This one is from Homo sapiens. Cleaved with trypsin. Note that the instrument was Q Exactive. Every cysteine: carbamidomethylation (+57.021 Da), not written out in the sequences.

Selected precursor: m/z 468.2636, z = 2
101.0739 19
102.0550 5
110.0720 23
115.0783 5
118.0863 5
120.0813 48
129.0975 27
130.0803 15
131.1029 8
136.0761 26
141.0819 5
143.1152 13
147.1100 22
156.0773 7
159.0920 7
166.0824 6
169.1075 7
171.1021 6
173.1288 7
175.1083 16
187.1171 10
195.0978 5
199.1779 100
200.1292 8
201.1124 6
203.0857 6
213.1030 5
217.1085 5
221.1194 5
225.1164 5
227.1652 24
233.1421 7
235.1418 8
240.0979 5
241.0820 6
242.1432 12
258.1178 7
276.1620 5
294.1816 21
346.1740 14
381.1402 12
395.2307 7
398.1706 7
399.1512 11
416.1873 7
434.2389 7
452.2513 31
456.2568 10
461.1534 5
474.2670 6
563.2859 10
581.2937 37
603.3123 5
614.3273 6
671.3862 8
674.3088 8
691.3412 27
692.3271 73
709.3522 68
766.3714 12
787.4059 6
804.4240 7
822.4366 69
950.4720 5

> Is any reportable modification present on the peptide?
No.

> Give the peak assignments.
{"y2 +FK": 294.1816, "y3 +T": 395.2307, "y4 +G": 452.2513, "y5 +E": 581.2937, "y6 +Q": 709.3522, "y7 +L": 822.4366, "y4-18": 434.2389, "y5-18": 563.2859, "y6-18": 691.3412, "y6-17": 692.3271, "y6-18^2+": 346.1740, "y7-18": 804.4240, "a2": 199.1779, "immonium E": 102.0550, "immonium F": 120.0813}

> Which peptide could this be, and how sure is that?
- ILQEGTFK (0.99)